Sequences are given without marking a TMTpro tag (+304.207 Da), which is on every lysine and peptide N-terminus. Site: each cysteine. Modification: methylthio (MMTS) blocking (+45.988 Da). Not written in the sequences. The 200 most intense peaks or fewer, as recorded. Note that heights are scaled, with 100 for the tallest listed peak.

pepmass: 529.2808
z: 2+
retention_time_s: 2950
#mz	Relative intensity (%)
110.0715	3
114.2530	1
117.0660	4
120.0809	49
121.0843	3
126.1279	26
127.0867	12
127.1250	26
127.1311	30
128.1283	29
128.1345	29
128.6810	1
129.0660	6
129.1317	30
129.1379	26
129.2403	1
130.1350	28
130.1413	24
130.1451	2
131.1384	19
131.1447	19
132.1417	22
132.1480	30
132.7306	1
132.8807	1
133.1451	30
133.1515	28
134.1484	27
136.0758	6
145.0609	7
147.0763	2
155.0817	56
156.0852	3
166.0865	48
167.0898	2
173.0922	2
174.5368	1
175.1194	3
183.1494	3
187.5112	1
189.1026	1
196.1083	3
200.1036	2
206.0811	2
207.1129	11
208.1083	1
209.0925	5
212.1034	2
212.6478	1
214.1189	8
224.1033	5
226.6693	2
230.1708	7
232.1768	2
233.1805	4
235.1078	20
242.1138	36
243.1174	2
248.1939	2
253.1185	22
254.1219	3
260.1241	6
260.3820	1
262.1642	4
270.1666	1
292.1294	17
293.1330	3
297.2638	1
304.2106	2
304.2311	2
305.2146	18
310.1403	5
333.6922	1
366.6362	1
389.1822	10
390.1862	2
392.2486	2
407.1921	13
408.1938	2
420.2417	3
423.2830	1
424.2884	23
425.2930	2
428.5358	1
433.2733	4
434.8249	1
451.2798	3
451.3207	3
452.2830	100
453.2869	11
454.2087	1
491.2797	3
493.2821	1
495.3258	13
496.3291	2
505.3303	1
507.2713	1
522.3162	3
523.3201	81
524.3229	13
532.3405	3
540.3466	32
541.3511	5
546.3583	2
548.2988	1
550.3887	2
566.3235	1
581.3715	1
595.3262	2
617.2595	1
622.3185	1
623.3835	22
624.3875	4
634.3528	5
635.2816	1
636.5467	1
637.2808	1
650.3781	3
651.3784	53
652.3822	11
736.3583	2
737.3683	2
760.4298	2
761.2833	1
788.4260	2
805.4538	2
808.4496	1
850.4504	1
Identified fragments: 117.07 int GS-CO, 120.08 Imm-F, 121.08 Imm-F 13C, 126.13 tag reporter, 127.09 int PG-CO, 127.13 tag reporter, 127.13 tag reporter, 128.13 tag reporter, 128.13 tag reporter, 129.13 tag reporter, 129.14 tag reporter, 130.14 tag reporter, 130.14 tag reporter, 130.15 tag reporter, 131.14 tag reporter, 131.14 tag reporter, 132.14 tag reporter, 132.15 tag reporter, 133.15 tag reporter, 133.15 tag reporter, 134.15 tag reporter, 145.06 int GS, 155.08 int PG, 156.09 int PG 13C, 166.09 y1, 167.09 y1 13C, 200.10 int AQ, 224.10 int PGS-H2O, 235.11 y2-H2O, 242.11 int PGS, 243.12 int PGS 13C, 253.12 y2, 254.12 y2 13C, 292.13 y3-H2O, 293.13 y3-H2O 13C, 305.21 cleaved tag, 310.14 y3, 389.18 y4-H2O, 390.19 y4-H2O 13C, 407.19 y4, 408.19 y4 13C, 424.29 a1, 425.29 a1 13C, 452.28 b1, 453.29 b1 13C, 495.33 a2, 496.33 a2 13C, 523.32 b2, 524.32 b2 13C, 623.38 a3, 624.39 a3 13C, 634.35 b3-NH3, 651.38 b3, 652.38 b3 13C, 788.43 b5-NH3, 805.45 b5
Peptide candidates:
1. FAQPGSF, 0.99
Formula: C44[13C]7H73N9[15N]2O13
Calculated mass: 1056.5565 Da
Precursor mass error: -8.9 ppm
Matched intensity: 85%
Cleavages seen: 6 of 6
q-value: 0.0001
From protein: Non-POU domain-containing octamer-binding protein (NONO, Q15233)
Cleavage: one end was not made by the enzyme
Residues the ladder does not order: none

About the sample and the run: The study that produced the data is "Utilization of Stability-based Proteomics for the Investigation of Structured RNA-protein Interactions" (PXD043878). Origin (species): Homo sapiens. Recorded for this sample: strain: LNCaP; material: nuclear lysate. Digestion enzyme: trypsin. Tandem mass spectra were obtained on Orbitrap Exploris 480 by means of HCD fragmentation.